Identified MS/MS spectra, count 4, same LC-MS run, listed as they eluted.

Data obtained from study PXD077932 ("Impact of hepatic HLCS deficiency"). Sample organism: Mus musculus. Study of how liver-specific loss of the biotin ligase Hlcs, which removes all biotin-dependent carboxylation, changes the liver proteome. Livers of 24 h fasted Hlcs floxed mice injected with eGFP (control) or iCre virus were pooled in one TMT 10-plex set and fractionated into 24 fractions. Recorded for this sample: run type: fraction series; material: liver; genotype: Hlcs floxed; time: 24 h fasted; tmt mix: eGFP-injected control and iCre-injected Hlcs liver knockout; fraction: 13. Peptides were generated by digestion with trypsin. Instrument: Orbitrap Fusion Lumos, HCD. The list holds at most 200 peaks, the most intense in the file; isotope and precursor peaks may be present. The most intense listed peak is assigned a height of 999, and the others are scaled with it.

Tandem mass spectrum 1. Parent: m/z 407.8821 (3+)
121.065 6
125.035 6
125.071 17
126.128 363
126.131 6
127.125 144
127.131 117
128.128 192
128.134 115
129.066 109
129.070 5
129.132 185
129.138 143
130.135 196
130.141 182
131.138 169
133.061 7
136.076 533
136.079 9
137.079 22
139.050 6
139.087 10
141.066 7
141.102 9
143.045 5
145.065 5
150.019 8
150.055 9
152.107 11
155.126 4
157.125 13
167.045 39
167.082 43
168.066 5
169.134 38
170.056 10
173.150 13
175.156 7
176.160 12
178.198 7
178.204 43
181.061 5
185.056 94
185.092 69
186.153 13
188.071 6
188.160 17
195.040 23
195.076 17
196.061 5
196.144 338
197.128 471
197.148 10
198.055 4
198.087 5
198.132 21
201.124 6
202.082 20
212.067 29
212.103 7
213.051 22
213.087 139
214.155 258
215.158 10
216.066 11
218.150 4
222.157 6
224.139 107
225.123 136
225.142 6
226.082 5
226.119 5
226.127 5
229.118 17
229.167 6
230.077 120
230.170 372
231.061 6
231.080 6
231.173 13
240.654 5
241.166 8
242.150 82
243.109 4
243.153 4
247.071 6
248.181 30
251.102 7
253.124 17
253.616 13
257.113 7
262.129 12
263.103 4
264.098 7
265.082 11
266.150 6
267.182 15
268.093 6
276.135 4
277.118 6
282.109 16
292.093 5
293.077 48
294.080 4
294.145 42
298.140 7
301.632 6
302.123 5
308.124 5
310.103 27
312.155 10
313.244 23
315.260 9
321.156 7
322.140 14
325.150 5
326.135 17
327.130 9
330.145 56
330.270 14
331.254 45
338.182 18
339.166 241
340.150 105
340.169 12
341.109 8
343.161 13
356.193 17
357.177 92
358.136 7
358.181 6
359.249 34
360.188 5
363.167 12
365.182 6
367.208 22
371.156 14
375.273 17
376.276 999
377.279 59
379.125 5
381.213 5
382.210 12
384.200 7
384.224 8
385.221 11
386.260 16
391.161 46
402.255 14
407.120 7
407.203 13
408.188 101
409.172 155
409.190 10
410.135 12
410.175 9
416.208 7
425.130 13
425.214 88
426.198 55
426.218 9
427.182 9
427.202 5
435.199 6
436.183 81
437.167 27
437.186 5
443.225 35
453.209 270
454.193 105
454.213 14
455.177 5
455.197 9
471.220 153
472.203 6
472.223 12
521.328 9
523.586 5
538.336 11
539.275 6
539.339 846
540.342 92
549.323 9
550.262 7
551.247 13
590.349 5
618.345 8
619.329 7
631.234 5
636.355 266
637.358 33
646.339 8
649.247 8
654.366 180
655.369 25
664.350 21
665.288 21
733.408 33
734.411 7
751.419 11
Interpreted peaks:
376.276,y1
539.339,y2
654.366,y3
751.419,y4
242.150,b2
357.177,b3
471.220,b4
359.249,y1-17
521.328,y2-18
636.355,y3-18
733.408,y4-18
367.208,y4-18^2+
224.139,b2-18
225.123,b2-17
339.166,b3-18
340.150,b3-17
453.209,b4-18
454.193,b4-17
550.262,b5-18
551.247,b5-17
665.288,b6-18
214.155,a2
443.225,a4
185.092,int. PD-28
201.124,int. ID-28
202.082,int. DN-28
212.103,int. NP
213.087,int. PD
229.118,int. ID
230.077,int. DN
327.130,int. DNP
343.161,int. IDN
136.076,imm. Y
230.170,cleaved tag
126.128,tag reporter
126.131,tag reporter
127.125,tag reporter
127.131,tag reporter
128.128,tag reporter
128.134,tag reporter
129.132,tag reporter
129.138,tag reporter
130.135,tag reporter
130.141,tag reporter
131.138,tag reporter
137.079,imm. Y isotope
215.158,a2 isotope
225.142,b2-18 isotope
231.080,int. DN isotope
231.173,cleaved tag isotope
243.153,b2 isotope
340.169,b3-18 isotope
358.181,b3 isotope
377.279,y1 isotope
454.213,b4-18 isotope
455.197,b4-17 isotope
472.223,b4 isotope
540.342,y2 isotope
637.358,y3-18 isotope
655.369,y3 isotope
734.411,y4-18 isotope
Likeliest peptide: QIDNPDYK[TMT6plex]
Certainty: 99%
Other possibilities: n/a
Modifications: a TMT 6/10/11-plex tag on K8 | Share of listed intensity explained: 71%

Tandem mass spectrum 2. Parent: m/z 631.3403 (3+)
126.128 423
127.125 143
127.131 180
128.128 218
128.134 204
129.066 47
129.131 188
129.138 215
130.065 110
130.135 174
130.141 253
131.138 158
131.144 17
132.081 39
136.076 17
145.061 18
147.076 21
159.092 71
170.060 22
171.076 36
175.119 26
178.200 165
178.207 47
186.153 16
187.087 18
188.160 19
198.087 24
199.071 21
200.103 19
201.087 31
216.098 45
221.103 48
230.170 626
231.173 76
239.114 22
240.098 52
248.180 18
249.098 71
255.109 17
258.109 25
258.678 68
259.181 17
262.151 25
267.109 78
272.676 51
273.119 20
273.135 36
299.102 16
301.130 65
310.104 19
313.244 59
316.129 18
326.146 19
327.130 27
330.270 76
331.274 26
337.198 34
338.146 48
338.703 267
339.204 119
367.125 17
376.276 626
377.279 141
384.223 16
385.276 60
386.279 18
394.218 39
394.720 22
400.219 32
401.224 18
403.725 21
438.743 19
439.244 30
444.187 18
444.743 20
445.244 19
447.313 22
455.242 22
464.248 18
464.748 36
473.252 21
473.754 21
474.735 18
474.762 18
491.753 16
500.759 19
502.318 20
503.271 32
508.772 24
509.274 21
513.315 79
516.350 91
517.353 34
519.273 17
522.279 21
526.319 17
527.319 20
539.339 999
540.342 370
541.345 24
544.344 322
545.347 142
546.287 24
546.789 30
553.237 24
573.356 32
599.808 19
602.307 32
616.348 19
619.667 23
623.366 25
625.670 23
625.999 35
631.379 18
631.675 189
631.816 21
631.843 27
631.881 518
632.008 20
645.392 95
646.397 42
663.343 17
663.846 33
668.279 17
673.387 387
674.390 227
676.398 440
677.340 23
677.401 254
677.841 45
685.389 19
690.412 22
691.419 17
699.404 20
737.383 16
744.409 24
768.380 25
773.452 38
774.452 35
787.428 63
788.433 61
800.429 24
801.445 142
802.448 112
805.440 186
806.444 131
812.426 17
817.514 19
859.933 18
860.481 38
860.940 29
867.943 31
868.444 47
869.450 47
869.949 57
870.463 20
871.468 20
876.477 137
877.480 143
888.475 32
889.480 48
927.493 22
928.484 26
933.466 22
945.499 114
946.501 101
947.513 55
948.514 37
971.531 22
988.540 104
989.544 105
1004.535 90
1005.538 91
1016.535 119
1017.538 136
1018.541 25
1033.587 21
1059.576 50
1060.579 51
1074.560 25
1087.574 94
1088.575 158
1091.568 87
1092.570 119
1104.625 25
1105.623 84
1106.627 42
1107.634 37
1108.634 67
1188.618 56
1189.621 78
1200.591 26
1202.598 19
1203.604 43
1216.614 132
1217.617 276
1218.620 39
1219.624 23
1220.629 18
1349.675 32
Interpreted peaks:
376.276,y1
539.339,y2
676.398,y3
338.703,y3^2+
805.440,y4
876.477,y5
438.743,y5^2+
1004.535,y7
1091.568,y8
546.287,y8^2+
544.344,b2
272.676,b2^2+
673.387,b3
337.198,b3^2+
801.445,b4
888.475,b5
444.743,b5^2+
945.499,b6
473.252,b6^2+
1016.535,b7
508.772,b7^2+
1087.574,b8
1216.614,b9
677.340,b10^2+
787.428,y4-18
394.218,y4-18^2+
1202.598,y9-17
527.319,b2-17
927.493,b6-18
464.248,b6-18^2+
599.808,b9-18^2+
330.270,a1
516.350,a2
645.392,a3
773.452,a4
860.481,a5
988.540,a7
1059.576,a8
1188.618,a9
625.670,p-17^3+
946.501,p^2+
129.066,int. GA
145.061,int. SG
198.087,int. QS-18
200.103,int. GAA
201.087,int. AE
216.098,int. QS
239.114,int. EH-28
240.098,int. EQ-18
249.098,int. EH-18
255.109,int. QSG-18
258.109,int. EQ
267.109,int. EH
273.119,int. QSG
273.135,int. HY-28
301.130,int. HY
316.129,int. WE
338.146,int. AEH
444.187,int. WEQ
136.076,imm. Y
159.092,imm. W
230.170,cleaved tag
126.128,tag reporter
127.125,tag reporter
127.131,tag reporter
128.128,tag reporter
128.134,tag reporter
129.131,tag reporter
129.138,tag reporter
130.135,tag reporter
130.141,tag reporter
131.138,tag reporter
131.144,tag reporter
231.173,cleaved tag isotope
331.274,a1 isotope
339.204,y3^2+ isotope
377.279,y1 isotope
394.720,y4-18^2+ isotope
445.244,b5^2+ isotope
473.754,b6^2+ isotope
509.274,b7^2+ isotope
517.353,a2 isotope
540.342,y2 isotope
541.345,y2 2nd isotope
545.347,b2 isotope
546.789,y8^2+ isotope
625.999,p-17^3+ isotope
646.397,a3 isotope
674.390,b3 isotope
677.401,y3 isotope
774.452,a4 isotope
788.433,y4-18 isotope
802.448,b4 isotope
806.444,y4 isotope
877.480,y5 isotope
989.544,a7 isotope
1005.538,y7 isotope
1017.538,b7 isotope
1018.541,b7 2nd isotope
1060.579,a8 isotope
1189.621,a9 isotope
Likeliest peptide: K[TMT6plex]WEQSGAAEHYK[TMT6plex]
Certainty: 85%
Other possibilities: [TMT6plex]-KWEQSGAAEHYK[TMT6plex] 15%
The doubt is over which residue is modified.
Modifications: a TMT 6/10/11-plex tag on K1 and a TMT 6/10/11-plex tag on K12 | Share of listed intensity explained: 73%

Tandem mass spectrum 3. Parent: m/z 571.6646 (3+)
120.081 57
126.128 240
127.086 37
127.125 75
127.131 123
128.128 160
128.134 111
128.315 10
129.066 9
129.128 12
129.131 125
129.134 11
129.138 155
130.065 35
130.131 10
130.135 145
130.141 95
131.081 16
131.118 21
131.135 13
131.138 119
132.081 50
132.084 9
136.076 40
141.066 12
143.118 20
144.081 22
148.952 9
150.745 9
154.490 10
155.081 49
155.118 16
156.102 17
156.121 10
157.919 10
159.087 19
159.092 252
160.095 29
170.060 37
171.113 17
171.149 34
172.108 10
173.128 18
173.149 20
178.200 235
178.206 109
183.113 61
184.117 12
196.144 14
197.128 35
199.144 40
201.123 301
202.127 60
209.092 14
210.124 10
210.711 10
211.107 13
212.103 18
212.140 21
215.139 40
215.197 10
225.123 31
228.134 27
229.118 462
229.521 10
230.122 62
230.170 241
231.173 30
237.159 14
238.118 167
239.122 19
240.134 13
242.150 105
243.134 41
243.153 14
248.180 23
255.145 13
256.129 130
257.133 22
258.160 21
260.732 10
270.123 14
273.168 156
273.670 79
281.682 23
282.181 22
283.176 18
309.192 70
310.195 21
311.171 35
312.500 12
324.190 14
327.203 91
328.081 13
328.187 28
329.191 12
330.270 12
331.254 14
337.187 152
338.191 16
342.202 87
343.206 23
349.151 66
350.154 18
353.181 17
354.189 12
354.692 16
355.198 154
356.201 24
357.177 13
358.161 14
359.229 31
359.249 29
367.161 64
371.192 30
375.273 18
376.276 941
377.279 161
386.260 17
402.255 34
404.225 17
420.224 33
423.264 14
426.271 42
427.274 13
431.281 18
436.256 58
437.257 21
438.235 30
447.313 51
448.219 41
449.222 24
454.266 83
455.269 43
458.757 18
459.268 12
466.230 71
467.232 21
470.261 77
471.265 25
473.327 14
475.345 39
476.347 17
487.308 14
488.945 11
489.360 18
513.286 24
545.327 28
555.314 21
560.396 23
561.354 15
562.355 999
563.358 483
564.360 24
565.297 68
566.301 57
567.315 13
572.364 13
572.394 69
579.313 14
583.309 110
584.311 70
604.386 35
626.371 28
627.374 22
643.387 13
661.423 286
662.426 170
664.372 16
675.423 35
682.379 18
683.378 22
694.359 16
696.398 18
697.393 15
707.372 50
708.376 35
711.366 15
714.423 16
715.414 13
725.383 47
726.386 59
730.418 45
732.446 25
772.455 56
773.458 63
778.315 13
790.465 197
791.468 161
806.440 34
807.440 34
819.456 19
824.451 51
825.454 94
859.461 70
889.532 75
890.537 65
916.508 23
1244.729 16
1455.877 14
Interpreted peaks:
376.276,y1
562.355,y2
281.682,y2^2+
661.423,y3
790.465,y4
889.532,y5
545.327,y7^2+
229.118,b2
342.202,b3
470.261,b4
567.315,b5
725.383,b7
824.451,b8
359.249,y1-17
273.168,y2-17^2+
772.455,y4-18
211.107,b2-18
324.190,b3-18
707.372,b7-18
806.440,b8-18
201.123,a2
127.086,int. PG-28
155.081,int. PG
171.149,int. VV-28
199.144,int. VV
215.139,int. EL-28
225.123,int. EL-18
238.118,int. PGT-18
242.150,int. LQ
243.134,int. EL
256.129,int. PGT
328.187,int. VVE
353.181,int. ELQ-18
355.198,int. PGTV
371.192,int. ELQ
454.266,int. PGTVV
583.309,int. PGTVVE
159.092,imm. W
230.170,cleaved tag
126.128,tag reporter
127.125,tag reporter
127.131,tag reporter
128.128,tag reporter
128.134,tag reporter
129.128,tag reporter
129.131,tag reporter
129.134,tag reporter
129.138,tag reporter
130.131,tag reporter
130.135,tag reporter
130.141,tag reporter
131.135,tag reporter
131.138,tag reporter
160.095,imm. W isotope
202.127,a2 isotope
230.122,b2 isotope
231.173,cleaved tag isotope
239.122,int. PGT-18 isotope
243.153,int. LQ isotope
257.133,int. PGT isotope
273.670,y2-17^2+ isotope
329.191,int. VVE isotope
343.206,b3 isotope
356.201,int. PGTV isotope
377.279,y1 isotope
455.269,int. PGTVV isotope
471.265,b4 isotope
563.358,y2 isotope
564.360,y2 2nd isotope
584.311,int. PGTVVE isotope
662.426,y3 isotope
708.376,b7-18 isotope
791.468,y4 isotope
807.440,b8-18 isotope
890.537,y5 isotope
Likeliest peptide: VELQPGTVVEVWK[TMT6plex]
Certainty: 99%
Other possibilities: n/a
Modifications: a TMT 6/10/11-plex tag on K13 | Share of listed intensity explained: 70%

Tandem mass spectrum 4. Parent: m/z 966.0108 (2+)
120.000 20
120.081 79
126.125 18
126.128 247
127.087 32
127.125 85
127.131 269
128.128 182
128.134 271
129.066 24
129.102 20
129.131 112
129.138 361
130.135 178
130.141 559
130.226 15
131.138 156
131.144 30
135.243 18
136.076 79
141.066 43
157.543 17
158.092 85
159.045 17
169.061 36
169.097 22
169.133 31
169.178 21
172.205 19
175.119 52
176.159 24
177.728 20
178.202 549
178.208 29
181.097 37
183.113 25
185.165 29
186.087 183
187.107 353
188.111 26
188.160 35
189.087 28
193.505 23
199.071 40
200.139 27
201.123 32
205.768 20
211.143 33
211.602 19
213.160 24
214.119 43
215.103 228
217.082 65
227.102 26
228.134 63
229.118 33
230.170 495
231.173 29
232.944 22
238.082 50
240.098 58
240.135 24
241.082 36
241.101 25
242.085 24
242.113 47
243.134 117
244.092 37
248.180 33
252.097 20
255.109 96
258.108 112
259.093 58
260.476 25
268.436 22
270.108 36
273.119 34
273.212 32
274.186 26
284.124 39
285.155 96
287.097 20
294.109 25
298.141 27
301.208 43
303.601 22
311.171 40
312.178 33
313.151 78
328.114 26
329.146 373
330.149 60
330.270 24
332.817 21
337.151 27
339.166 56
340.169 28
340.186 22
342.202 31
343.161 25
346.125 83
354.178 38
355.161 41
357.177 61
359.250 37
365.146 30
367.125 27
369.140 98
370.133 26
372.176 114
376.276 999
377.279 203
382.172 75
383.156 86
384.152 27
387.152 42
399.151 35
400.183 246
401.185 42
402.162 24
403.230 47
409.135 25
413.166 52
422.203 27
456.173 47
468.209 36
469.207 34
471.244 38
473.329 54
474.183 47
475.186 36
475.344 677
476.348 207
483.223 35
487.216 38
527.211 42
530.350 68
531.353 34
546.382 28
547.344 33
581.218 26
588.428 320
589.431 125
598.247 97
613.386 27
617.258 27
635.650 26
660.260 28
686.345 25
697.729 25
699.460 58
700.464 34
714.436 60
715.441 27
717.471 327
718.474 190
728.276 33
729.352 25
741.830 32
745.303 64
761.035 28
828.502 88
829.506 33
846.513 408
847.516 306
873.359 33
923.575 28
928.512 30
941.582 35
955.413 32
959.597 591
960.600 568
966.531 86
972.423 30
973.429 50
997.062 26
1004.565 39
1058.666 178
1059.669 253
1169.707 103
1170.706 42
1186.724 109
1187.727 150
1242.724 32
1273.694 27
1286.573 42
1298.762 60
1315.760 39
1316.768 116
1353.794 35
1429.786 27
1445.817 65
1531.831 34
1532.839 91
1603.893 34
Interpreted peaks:
376.276,y1
475.344,y2
588.428,y3
717.471,y4
846.513,y5
959.597,y6
1058.666,y7
1186.724,y8
1315.760,y9
1531.831,y11
215.103,b2
329.146,b3
400.183,b4
487.216,b5
745.303,b7
873.359,b8
972.423,b9
359.250,y1-17
699.460,y4-18
828.502,y5-18
941.582,y6-18
1169.707,y8-17
382.172,b4-18
383.156,b4-17
598.247,b6-18
728.276,b7-17
187.107,a2
158.092,int. NA-28
185.165,int. VL-28
186.087,int. NA
189.087,int. SE-28
199.071,int. SE-18
200.139,int. QV-28
213.160,int. VL
214.119,int. VN
217.082,int. SE
228.134,int. QV
240.098,int. EQ-18
241.082,int. EE-18
243.134,int. LE
255.109,int. NAS-18
258.108,int. EQ
259.093,int. EE
273.119,int. NAS
285.155,int. VNA
328.114,int. SEE-18
339.166,int. EQV-18
342.202,int. VLE
346.125,int. SEE
357.177,int. EQV
369.140,int. EEQ-18
372.176,int. LEE
387.152,int. EEQ
402.162,int. NASE
471.244,int. VLEE
474.183,int. SEEQ
230.170,cleaved tag
126.125,tag reporter
126.128,tag reporter
127.125,tag reporter
127.131,tag reporter
128.128,tag reporter
128.134,tag reporter
129.131,tag reporter
129.138,tag reporter
130.135,tag reporter
130.141,tag reporter
131.138,tag reporter
131.144,tag reporter
188.111,a2 isotope
231.173,cleaved tag isotope
330.149,b3 isotope
340.169,int. EQV-18 isotope
377.279,y1 isotope
401.185,b4 isotope
476.348,y2 isotope
589.431,y3 isotope
700.464,y4-18 isotope
718.474,y4 isotope
829.506,y5-18 isotope
847.516,y5 isotope
960.600,y6 isotope
1170.706,y8-17 isotope
1187.727,y8 isotope
Likeliest peptide: DVNASEEQVLEEIVK[TMT6plex]
Certainty: 99%
Other possibilities: n/a
Modifications: a TMT 6/10/11-plex tag on K15 | Share of listed intensity explained: 73%